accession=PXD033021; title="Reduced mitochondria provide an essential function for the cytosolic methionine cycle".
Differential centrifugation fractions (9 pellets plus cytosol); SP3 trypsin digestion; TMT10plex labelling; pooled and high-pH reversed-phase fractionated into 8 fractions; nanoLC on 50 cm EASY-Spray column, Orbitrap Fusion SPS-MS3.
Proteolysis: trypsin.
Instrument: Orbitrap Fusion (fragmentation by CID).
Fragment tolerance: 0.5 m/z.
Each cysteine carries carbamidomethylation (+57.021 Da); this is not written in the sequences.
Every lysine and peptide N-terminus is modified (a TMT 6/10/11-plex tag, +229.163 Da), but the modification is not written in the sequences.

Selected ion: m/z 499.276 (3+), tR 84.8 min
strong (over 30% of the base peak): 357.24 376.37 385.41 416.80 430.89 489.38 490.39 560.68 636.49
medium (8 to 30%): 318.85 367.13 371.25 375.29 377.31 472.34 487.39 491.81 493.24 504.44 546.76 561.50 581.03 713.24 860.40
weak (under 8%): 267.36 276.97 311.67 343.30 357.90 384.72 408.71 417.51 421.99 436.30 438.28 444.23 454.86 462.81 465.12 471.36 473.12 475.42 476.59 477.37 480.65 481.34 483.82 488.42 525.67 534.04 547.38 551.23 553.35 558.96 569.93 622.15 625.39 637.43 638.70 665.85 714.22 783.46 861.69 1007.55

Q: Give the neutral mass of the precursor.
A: 1494.806 Da = 3 × (m/z − 1.00728).

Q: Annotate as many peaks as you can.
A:
  489.38 y2
  430.89 b5++
  376.37 y1
  560.68 b7++
  636.49 y3
  357.24 b4++
  860.40 b5
  493.24 precursor-H2O+++
  504.44 b6++
  318.85 y3++
  713.24 b4
  472.34 y5++ or y2-NH3
  377.31 y1 13C
  367.13 b1
  553.35 b3
  637.43 y3 13C
  438.28 b2
  471.36 y2-H2O
  1007.55 b6
  783.46 y4
  714.22 b4 13C

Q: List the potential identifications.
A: HADCFFLK
Confidence: 0.99

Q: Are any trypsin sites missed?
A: No, none.

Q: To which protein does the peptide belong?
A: Guanine exchange factor for Rac 30 (PAPYR_3064, A0ABQ8UPQ0), residues 412 to 419.

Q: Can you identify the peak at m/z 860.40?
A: Identity of m/z 860.40: b5 - the first 5 residues (HADCF), charge 1+.

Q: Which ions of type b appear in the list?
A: b1, b2, b3, b4, b5, b6 and b7.